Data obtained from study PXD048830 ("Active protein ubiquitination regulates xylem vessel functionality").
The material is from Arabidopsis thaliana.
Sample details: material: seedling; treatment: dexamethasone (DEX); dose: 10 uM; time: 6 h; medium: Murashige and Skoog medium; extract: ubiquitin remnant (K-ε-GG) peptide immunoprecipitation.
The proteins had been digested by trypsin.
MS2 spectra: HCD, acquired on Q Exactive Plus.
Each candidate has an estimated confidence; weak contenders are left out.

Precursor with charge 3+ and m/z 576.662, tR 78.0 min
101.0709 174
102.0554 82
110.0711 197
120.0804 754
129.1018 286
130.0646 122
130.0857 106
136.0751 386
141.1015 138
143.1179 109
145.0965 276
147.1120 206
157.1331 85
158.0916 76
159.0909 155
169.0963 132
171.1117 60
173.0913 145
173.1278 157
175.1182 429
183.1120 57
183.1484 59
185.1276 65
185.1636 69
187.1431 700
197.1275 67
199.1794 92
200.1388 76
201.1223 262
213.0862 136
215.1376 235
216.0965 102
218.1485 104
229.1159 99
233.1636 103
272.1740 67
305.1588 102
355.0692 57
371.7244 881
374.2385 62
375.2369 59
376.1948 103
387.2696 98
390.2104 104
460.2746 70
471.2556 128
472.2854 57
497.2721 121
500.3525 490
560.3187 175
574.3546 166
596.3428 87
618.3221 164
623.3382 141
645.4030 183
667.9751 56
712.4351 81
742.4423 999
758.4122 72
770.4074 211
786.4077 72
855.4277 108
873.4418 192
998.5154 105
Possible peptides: {"DLK[GG]FPASIPASLQVK": 0.99}
Modified residues: a diglycine remnant of ubiquitin on K3
Molecular formula: C79H130N20O23
Calculated mass: 1726.9618 Da
Precursor neutral mass: 1726.964 Da
Fragment matches: {"y1": 147.1120, "y3": 374.2385, "y5": 574.3546, "y7": 742.4423, "y7^2": 371.7244, "b2": 229.1159, "b3": 471.2556, "b4": 618.3221, "b6": 786.4077, "b7": 873.4418, "y1-18": 129.1018, "y1-17": 130.0857, "b7-18": 855.4277, "a2": 201.1223, "a6": 758.4122, "int PASLQ": 497.2721, "imm Q": 101.0709, "imm F": 120.0804}